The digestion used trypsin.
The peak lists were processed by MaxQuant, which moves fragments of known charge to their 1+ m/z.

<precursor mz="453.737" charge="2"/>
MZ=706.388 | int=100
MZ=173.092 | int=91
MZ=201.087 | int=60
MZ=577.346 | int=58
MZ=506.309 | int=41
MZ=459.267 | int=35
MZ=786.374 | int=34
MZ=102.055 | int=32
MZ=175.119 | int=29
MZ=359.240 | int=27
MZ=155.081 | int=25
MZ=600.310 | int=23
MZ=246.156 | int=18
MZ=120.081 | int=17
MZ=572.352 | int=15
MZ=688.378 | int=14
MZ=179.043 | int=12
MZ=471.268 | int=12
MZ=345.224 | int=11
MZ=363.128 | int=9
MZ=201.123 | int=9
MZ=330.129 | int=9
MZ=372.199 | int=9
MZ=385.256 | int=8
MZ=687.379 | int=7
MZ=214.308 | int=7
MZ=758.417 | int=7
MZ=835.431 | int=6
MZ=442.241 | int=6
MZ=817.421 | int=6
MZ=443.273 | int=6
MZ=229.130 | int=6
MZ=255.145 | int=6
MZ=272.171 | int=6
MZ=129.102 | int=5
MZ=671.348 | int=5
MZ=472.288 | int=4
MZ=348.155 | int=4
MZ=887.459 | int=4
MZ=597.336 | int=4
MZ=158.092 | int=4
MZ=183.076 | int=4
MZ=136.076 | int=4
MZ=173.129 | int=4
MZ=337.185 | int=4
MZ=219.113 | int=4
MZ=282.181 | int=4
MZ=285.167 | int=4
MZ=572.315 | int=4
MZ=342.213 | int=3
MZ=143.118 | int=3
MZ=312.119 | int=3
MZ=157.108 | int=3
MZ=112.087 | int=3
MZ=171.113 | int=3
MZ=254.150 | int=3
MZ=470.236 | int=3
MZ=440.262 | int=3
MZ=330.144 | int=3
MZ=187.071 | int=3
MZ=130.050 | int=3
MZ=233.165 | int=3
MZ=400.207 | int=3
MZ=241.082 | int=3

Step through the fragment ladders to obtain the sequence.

Precursor m/z 453.737 at 2+ works out to 905.459 Da neutral mass.

y series read C-terminus first; origin at water plus a proton (19.018):
y1 175.119: +156.101 = R
y2 246.156: +71.037 = A
y3 359.240: +113.084 = L/I
y4 506.309: +147.069 = F
y5 577.346: +71.037 = A
y6 706.388: +129.042 = E
y7 835.431: +129.043 = possibly E
The last y ion falls 71.04 short of MH+, which corresponds to A

b ladder (N-terminus first), start = proton (1.007):
b2 201.087: +200.080 = a gap that could be A + E
b3 330.129: +129.042 = E

Putting the steps together: A[129.043]EAFLAR. This is not a full sequence. Any L could be I.

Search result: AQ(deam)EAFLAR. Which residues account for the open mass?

Q(deam) accounts for the 129.043 gap (calc. 129.043).
The peptide's calculated mass is 905.461 Da.

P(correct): 99%
Fragment matches: y(6) at 706.388, a(2) at 173.092, b(2) at 201.087, y(5) at 577.346, y(4) at 506.309, imm. E at 102.055, y(1) at 175.119, y(3) at 359.240, y(2) at 246.156, imm. F at 120.081, y(6)-H2O at 688.378, b(3) at 330.129, y(7) at 835.431, y(7)-H2O at 817.421, y(2)-NH3 at 229.130, EAF internal at 348.155, y(1)-NH3 at 158.092, b(2)-H2O at 183.076, AF internal at 219.113, y(3)-NH3 at 342.213, b(3)-H2O at 312.119, y(1)-H2O at 157.108, imm. R-NH3 at 112.087, EAF-H2O internal at 330.144